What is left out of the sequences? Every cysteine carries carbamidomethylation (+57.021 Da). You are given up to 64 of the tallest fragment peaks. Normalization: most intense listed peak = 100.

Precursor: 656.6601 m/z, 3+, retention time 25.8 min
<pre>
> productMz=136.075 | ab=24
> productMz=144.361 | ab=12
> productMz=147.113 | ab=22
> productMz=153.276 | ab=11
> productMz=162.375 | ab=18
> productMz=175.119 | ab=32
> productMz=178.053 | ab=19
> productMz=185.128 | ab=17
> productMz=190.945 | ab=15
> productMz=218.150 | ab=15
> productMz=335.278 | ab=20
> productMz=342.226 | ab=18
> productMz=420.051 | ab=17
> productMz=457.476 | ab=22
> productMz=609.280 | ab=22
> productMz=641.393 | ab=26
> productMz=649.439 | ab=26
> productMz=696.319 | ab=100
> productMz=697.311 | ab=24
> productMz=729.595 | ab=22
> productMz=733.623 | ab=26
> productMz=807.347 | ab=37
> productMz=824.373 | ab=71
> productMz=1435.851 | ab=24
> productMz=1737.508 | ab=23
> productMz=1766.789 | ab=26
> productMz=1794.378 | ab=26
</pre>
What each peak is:
- 175.119: y1
- 609.280: y5
- 696.319: y6
- 824.373: y7
- 342.226: b3
- 807.347: y7-NH3
Proposed peptides:
- KGRPMVISSGMQSMATMR [90%]
Chemical formula: C79H142N26O24S4 | Theoretical neutral mass: 1966.9573 Da | Mass error: +0.6 ppm | Matched intensity: 39% | Bonds covered: 5 of 17 | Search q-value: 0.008 | Measured neutral mass: 1966.958 Da | Stretches of unproven order: K1-R3, P4-M11, M14-M17

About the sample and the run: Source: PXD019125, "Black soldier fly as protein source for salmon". The sample comes from Salmo salar. Recorded for this sample: material: skin mucus; time: 7 weeks of feeding. The proteins were cleaved with trypsin. The fragmentation method was HCD, and the measurements were made on Q Exactive.